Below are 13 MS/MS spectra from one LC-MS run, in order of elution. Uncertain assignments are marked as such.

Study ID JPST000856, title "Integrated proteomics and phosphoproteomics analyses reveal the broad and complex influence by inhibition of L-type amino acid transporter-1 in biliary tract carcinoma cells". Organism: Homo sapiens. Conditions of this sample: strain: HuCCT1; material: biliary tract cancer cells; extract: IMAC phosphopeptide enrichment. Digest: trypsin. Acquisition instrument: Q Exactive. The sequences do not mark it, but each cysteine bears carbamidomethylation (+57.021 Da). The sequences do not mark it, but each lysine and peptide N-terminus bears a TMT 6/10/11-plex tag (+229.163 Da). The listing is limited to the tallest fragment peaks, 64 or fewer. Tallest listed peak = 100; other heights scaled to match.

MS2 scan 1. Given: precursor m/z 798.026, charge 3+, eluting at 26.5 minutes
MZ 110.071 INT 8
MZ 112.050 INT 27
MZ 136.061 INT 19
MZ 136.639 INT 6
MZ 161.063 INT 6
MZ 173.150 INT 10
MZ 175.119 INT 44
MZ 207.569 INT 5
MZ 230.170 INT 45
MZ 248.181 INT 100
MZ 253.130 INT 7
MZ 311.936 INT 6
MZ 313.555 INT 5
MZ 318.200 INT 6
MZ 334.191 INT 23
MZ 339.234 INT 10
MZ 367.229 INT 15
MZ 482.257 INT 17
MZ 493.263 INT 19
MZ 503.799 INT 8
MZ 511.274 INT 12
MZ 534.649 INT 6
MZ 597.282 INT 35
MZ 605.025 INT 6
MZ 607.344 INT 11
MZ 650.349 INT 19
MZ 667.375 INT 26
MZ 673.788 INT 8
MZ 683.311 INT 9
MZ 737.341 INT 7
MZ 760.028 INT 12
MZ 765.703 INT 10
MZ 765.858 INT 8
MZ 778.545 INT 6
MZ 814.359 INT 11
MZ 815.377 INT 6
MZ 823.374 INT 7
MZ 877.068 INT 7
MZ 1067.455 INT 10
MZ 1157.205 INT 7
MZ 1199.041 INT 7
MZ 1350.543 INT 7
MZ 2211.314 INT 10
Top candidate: unidentified

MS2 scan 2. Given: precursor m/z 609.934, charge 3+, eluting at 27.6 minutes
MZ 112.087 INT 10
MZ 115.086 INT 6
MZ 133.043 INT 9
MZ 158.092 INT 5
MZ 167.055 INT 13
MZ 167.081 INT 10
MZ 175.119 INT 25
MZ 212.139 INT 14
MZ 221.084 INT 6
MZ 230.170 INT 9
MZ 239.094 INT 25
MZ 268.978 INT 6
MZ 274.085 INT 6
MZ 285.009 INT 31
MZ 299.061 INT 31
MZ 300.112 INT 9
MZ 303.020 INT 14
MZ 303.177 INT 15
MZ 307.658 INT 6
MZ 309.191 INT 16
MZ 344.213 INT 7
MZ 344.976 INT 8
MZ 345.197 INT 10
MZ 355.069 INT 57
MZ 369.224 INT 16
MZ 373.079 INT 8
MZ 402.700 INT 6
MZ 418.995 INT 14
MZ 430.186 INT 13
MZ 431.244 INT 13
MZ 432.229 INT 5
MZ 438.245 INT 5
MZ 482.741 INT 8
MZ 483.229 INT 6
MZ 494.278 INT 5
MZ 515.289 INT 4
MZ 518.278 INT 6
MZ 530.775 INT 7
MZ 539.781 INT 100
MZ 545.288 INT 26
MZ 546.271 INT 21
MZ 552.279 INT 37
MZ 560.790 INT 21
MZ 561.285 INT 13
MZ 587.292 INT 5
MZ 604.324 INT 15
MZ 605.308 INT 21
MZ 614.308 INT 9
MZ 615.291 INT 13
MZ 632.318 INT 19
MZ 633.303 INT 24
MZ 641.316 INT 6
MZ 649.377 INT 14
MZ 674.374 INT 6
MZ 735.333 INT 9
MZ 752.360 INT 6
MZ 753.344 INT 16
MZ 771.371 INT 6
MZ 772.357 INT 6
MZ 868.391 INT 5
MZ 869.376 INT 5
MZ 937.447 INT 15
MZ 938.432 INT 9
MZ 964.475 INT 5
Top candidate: none found

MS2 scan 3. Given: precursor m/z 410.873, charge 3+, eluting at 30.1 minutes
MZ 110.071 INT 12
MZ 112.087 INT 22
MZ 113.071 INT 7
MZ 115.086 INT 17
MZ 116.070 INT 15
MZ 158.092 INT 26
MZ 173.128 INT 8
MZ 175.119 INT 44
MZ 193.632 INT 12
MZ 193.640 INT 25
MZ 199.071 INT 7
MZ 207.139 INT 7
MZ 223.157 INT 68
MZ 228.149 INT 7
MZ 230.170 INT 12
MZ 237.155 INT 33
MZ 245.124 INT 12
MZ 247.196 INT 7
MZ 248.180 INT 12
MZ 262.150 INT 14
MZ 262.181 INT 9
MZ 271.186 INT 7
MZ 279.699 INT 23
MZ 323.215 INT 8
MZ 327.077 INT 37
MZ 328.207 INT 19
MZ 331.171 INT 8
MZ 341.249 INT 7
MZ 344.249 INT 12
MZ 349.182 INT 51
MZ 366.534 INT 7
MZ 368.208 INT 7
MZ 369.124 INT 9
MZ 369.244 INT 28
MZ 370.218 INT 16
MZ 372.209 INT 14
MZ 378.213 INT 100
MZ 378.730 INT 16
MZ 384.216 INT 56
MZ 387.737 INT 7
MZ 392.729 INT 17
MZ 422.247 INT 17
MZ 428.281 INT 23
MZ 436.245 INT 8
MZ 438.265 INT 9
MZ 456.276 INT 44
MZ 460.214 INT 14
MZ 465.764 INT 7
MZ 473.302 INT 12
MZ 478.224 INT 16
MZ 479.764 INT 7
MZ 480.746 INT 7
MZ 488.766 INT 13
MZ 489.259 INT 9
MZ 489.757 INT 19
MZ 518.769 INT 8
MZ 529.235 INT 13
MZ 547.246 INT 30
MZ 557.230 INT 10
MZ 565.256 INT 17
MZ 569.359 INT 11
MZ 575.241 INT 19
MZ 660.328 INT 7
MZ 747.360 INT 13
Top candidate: RSIS[Phospho]ESSR (confidence 99%)
Fragment ions: R-NH3 immonium = 112.087, y_1-NH3 = 158.092, y_1 = 175.119, b_1(2+) = 193.640, b_2-H2O(2+) = 228.149, intact tag = 230.170, b_2(2+) = 237.155, y_2-NH3 = 245.124, y_2 = 262.150, b_4-H3PO4(2+) = 328.207, y_3-H2O = 331.171, y_3 = 349.182, prec-H3PO4(3+) = 378.213, b_5-H3PO4(2+) = 392.729, b_6-H3PO4(2+) = 436.245, b_2-NH3 = 456.276, y_4-H2O = 460.214, b_2 = 473.302, y_4 = 478.224, b_7-H3PO4(2+) = 479.764, y_5-H3PO4 = 547.246, b_3-NH3 = 569.359, y_6-H3PO4 = 660.328, y_7-H3PO4 = 747.360

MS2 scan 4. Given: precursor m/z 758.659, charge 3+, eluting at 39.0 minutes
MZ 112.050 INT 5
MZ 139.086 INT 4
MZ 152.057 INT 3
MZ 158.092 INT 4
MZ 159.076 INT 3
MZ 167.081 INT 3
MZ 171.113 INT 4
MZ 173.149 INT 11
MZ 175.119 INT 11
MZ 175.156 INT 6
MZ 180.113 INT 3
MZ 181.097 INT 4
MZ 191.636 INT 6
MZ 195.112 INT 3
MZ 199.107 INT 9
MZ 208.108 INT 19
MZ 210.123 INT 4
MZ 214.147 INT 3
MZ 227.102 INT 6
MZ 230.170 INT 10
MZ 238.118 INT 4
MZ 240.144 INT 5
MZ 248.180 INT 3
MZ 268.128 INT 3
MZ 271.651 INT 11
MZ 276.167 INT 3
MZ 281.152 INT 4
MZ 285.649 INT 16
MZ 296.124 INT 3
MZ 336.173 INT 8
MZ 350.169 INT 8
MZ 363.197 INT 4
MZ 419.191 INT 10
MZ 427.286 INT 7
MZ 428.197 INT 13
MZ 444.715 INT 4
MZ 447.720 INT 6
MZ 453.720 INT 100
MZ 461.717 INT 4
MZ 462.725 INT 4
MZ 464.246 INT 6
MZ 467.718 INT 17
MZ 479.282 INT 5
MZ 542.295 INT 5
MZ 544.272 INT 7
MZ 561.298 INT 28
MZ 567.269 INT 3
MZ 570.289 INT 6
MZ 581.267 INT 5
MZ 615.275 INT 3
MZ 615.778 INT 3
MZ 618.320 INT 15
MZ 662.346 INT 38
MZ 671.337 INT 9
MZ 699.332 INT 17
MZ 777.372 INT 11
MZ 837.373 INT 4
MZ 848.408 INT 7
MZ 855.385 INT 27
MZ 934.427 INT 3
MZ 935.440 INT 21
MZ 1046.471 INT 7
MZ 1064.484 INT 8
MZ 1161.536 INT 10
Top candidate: unknown

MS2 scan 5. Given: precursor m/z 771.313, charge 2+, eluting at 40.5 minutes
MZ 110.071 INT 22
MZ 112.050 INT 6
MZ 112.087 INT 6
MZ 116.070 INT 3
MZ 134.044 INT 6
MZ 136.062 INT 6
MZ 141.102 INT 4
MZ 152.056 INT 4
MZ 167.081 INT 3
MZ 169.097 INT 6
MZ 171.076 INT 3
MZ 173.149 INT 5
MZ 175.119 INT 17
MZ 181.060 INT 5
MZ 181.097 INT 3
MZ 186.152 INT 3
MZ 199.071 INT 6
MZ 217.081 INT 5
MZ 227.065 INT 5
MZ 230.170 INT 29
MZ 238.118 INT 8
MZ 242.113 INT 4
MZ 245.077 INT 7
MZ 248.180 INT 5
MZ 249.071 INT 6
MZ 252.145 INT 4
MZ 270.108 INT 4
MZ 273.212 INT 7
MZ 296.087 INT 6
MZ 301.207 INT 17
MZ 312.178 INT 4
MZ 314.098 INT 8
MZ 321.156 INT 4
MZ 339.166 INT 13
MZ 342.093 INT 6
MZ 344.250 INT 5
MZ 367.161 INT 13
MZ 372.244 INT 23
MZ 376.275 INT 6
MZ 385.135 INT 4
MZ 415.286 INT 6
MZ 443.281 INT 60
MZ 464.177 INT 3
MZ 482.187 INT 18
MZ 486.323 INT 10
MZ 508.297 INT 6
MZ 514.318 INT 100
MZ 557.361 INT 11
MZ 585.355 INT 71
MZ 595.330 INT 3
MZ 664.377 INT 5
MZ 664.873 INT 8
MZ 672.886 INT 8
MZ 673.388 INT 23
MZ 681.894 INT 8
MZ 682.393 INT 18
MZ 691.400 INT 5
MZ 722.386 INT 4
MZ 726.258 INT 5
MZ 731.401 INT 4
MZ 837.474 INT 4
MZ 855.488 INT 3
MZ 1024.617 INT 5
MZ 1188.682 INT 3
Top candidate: no peptide assigned

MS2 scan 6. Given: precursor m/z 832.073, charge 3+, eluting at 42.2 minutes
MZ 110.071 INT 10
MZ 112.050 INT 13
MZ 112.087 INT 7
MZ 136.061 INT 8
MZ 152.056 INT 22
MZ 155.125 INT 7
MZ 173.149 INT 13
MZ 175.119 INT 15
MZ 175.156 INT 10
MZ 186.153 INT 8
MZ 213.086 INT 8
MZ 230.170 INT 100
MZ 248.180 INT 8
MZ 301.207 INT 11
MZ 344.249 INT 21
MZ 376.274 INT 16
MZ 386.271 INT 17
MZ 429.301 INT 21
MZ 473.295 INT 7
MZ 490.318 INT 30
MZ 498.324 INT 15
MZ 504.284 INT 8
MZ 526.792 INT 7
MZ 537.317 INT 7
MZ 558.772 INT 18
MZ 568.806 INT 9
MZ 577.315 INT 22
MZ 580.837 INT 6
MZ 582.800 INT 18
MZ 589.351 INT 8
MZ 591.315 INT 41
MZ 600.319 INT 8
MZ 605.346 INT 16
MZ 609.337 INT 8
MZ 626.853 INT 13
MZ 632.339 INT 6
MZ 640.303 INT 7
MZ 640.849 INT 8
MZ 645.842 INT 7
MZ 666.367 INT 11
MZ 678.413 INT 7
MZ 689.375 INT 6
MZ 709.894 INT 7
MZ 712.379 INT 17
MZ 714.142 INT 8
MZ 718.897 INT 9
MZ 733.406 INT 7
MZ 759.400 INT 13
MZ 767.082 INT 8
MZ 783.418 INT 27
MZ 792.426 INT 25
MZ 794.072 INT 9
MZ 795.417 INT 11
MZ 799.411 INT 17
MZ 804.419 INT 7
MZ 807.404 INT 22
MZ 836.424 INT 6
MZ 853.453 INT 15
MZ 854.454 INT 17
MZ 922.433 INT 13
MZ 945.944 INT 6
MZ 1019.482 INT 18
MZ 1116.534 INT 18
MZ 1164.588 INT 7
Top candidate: RPSRS[Phospho]QEEVPPDSDDNK (confidence 50%); RPS[Phospho]RSQEEVPPDSDDNK (confidence 45%)
The fragments leave the site open.
Fragment ions under the best match: R-NH3 immonium = 112.087, intact tag = 230.170, y_1 = 376.274, b_1 = 386.271, y_2-NH3 = 473.295, y_2 = 490.318, b_7-H3PO4(2+) = 526.792, y_8(2+) = 558.772, b_8-H3PO4(2+) = 591.315, y_3 = 605.346, b_8(2+) = 640.303, b_9-H3PO4(2+) = 640.849, b_10-H3PO4(2+) = 689.375, b_12-H3PO4(2+) = 795.417, prec-H3PO4(3+) = 799.411, y_5 = 807.404, y_6 = 922.433, y_7 = 1019.482, y_8 = 1116.534

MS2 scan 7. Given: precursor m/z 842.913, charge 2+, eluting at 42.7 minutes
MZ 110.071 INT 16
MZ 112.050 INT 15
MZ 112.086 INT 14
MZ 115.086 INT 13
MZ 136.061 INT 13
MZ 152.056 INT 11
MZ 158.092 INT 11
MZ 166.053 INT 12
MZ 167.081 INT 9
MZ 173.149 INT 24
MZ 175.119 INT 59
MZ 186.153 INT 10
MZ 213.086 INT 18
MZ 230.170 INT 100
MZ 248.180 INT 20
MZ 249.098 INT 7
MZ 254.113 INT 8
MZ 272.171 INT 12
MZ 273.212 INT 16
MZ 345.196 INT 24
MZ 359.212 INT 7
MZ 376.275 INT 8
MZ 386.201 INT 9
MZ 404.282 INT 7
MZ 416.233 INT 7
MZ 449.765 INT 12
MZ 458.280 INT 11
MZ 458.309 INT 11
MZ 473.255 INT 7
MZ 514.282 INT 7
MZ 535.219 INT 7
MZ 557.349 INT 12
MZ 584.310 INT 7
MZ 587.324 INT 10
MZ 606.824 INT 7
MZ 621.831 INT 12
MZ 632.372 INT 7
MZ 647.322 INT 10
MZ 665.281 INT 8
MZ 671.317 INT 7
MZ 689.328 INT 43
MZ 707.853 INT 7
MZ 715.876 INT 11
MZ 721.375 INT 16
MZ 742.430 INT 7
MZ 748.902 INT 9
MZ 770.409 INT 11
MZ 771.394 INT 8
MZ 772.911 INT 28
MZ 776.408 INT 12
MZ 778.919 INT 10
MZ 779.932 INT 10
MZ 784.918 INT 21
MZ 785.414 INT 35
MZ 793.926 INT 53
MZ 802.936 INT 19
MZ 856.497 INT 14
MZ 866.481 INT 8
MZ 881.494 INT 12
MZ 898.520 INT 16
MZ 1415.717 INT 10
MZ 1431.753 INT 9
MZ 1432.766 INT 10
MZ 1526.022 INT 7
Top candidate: DAGTDQRSS[Phospho]GIIR (confidence 50%); DAGTDQRS[Phospho]SGIIR (confidence 30%); another sequence or form (confidence 20%)
The fragments leave the site open.
Fragment ions under the best match: R-NH3 immonium = 112.086, y_1-NH3 = 158.092, y_1 = 175.119, intact tag = 230.170, b_1 = 345.196, b_2 = 416.233, y_8-H3PO4(2+) = 449.765, y_4 = 458.309, b_3 = 473.255, y_12-H3PO4(2+) = 621.831, b_5-H2O = 671.317, b_5 = 689.328, prec-H3PO4(2+) = 793.926, y_8-H3PO4 = 898.520

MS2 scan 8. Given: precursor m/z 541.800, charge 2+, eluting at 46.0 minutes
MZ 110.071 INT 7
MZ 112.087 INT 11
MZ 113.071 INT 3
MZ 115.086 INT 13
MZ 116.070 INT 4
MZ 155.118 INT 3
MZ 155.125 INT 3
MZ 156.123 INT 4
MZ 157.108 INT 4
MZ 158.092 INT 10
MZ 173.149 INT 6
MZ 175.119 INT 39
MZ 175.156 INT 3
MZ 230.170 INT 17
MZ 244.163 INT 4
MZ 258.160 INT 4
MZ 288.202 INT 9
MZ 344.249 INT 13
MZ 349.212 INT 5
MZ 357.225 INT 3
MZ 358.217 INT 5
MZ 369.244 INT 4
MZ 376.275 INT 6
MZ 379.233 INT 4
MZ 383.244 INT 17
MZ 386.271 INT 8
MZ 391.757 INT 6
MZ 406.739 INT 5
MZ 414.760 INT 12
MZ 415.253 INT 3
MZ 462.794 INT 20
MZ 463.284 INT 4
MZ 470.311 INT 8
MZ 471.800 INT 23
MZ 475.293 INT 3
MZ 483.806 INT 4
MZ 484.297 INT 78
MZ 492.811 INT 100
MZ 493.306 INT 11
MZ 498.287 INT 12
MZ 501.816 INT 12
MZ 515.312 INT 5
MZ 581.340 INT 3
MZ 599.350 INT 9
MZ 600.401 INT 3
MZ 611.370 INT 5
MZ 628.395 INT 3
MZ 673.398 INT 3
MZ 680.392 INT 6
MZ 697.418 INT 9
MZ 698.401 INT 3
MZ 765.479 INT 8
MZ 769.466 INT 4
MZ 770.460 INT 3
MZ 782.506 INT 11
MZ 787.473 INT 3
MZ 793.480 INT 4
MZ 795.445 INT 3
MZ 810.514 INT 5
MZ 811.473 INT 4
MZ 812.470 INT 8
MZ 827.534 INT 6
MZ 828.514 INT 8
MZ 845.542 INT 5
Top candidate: no reliable match

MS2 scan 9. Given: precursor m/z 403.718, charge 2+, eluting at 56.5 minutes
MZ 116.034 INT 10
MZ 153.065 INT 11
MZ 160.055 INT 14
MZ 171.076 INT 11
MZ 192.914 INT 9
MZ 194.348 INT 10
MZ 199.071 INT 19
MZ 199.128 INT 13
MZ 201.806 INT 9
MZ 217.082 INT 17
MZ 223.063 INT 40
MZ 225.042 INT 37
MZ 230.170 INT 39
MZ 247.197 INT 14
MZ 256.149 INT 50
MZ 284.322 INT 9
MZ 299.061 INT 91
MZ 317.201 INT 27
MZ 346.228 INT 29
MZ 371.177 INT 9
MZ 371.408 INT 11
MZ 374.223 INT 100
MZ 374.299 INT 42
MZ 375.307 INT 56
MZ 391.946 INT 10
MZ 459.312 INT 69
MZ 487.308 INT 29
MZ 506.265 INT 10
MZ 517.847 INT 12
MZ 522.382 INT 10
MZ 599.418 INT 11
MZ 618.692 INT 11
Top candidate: unassigned

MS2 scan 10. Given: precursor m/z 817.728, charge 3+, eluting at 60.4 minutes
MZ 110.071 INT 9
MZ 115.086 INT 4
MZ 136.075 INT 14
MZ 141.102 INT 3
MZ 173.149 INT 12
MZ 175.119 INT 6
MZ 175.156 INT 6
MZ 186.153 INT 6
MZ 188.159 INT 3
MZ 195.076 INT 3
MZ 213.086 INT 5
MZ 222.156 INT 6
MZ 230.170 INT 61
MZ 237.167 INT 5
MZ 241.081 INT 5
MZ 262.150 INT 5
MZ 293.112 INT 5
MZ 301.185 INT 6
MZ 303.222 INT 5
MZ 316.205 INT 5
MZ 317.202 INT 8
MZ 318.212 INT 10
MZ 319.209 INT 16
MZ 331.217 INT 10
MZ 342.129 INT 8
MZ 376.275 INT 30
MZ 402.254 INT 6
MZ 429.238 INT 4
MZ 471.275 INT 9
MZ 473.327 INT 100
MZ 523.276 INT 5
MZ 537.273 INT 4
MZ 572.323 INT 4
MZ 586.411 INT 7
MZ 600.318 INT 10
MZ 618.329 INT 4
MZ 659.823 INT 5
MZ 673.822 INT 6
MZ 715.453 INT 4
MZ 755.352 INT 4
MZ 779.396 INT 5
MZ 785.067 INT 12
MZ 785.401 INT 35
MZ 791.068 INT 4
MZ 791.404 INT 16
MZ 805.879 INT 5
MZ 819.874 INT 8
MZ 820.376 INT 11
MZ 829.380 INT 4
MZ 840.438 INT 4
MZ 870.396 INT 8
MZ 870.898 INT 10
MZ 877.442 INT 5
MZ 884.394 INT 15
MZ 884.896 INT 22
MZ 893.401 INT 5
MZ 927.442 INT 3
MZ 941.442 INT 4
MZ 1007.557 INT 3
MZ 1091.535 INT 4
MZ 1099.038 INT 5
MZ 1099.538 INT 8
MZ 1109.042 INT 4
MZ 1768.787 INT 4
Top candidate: TAS[Phospho]ETRSEGSEYEEIPK (confidence 55%); TASET[Phospho]RSEGSEYEEIPK (confidence 40%)
The fragments leave the site open.
Fragment ions under the best match: Y immonium = 136.075, intact tag = 230.170, y_2(2+) = 237.167, internal-EY = 293.112, a_1 = 303.222, b_1 = 331.217, y_1 = 376.275, b_2 = 402.254, b_6-H3PO4(2+) = 429.238, b_3-H3PO4 = 471.275, y_2 = 473.327, b_8-H3PO4(2+) = 537.273, y_3 = 586.411, b_4-H3PO4 = 600.318, b_11-H3PO4(2+) = 673.822, y_4 = 715.453, b_12-H3PO4(2+) = 755.352, prec-H3PO4(3+) = 785.067, b_13-H3PO4(2+) = 819.874, b_13-H3PO4(2+) iso1 = 820.376, y_13(2+) = 877.442, b_14-H3PO4(2+) = 884.394, b_14-H3PO4(2+) iso1 = 884.896, y_6 = 1007.557

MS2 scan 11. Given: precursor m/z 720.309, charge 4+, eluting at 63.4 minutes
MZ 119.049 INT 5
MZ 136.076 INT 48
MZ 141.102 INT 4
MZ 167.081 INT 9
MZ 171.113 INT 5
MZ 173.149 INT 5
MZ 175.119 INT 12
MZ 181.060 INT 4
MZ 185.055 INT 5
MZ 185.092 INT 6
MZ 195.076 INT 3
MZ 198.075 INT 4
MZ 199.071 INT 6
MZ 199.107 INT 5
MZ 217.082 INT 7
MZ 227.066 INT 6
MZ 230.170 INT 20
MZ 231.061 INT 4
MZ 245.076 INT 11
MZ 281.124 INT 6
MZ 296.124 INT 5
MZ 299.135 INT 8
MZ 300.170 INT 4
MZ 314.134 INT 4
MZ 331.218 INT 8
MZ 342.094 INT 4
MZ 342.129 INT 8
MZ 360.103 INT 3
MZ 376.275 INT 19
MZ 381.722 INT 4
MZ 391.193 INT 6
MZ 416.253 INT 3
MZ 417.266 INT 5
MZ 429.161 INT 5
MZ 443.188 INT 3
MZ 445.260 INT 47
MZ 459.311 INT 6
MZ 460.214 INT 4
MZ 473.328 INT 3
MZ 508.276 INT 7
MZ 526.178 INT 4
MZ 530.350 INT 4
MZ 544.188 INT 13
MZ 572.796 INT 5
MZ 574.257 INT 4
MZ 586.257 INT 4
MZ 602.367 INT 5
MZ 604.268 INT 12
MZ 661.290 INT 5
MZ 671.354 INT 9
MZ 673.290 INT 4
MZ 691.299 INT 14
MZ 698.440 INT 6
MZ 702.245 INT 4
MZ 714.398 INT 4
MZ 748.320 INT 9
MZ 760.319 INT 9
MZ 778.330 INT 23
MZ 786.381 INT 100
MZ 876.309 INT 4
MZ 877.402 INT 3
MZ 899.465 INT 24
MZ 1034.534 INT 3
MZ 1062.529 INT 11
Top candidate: TNPEDIYPSNPTDDDVSSGSS[Phospho]SER (confidence 90%); TNPEDIYPSNPTDDDVSSGS[Phospho]SSER (confidence 5%)
The fragments leave the site open.
Fragment ions under the best match: Y immonium = 136.076, internal-PS-H2O = 167.081, internal-PT-CO = 171.113, y_1 = 175.119, internal-PS = 185.092, internal-TD-H2O = 199.071, internal-PT = 199.107, internal-TD = 217.082, internal-ED-H2O = 227.066, intact tag = 230.170, internal-DD = 231.061, internal-ED = 245.076, internal-PSN-H2O = 281.124, internal-PTD-H2O = 296.124, internal-PSN = 299.135, internal-PTD = 314.134, b_1 = 331.218, internal-PED = 342.129, y_3 = 391.193, a_2 = 417.266, internal-PTDD = 429.161, b_2 = 445.260, y_4-H3PO4 = 460.214, internal-PTDDD = 544.188, y_6-H3PO4 = 604.268, b_4 = 671.354, y_7-H3PO4 = 691.299, y_6 = 702.245, y_8-H3PO4 = 778.330, b_5 = 786.381, y_8 = 876.309, y_9-H3PO4 = 877.402, b_6 = 899.465, a_7 = 1034.534, b_7 = 1062.529

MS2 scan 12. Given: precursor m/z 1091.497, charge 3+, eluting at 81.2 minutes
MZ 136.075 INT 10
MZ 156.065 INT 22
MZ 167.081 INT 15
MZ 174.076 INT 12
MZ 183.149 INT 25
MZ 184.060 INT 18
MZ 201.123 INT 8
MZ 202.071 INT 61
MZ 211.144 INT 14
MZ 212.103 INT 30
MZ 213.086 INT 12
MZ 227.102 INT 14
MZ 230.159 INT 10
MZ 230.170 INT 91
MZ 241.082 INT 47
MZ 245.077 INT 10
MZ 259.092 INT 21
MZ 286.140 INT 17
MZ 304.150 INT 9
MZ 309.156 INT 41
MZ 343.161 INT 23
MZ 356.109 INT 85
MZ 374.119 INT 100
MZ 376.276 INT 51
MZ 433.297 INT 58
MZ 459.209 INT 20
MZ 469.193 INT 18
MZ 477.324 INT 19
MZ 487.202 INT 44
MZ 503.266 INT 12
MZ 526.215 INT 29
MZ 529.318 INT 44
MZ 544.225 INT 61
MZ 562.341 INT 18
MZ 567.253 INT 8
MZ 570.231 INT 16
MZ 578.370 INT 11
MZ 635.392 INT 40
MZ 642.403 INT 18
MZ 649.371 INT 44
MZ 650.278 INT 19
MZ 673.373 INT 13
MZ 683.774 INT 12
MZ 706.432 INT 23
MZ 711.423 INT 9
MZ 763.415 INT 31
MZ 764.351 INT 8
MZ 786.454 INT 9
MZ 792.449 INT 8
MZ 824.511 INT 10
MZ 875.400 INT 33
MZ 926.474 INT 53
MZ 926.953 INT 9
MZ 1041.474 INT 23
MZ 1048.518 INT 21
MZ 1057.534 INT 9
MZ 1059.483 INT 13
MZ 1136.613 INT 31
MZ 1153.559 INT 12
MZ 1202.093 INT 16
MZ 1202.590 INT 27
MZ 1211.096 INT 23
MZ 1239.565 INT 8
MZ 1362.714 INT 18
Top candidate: unidentified

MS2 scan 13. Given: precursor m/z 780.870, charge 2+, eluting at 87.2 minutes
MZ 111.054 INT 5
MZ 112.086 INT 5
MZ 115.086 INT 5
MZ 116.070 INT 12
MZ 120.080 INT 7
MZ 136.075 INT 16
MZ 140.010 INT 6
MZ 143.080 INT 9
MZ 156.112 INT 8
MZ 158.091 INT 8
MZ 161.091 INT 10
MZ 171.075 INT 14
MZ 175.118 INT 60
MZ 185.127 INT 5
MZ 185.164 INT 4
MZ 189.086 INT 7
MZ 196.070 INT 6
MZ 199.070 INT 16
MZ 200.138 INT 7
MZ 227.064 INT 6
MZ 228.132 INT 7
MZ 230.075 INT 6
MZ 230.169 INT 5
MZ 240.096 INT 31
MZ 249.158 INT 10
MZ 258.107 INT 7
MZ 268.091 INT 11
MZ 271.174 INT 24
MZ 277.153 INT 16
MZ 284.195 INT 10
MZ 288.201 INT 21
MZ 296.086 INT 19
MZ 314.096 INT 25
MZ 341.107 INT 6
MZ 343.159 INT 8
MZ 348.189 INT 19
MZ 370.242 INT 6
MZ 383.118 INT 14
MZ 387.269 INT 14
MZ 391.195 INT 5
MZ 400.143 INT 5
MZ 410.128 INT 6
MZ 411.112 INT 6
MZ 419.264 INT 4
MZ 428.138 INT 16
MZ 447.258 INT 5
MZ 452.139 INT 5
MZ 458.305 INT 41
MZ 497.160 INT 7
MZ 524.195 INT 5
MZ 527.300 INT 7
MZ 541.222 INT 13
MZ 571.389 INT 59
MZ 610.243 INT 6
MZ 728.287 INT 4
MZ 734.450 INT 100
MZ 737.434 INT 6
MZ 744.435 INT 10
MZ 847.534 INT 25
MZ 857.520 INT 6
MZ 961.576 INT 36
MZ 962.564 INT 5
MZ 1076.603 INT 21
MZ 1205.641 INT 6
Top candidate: unidentified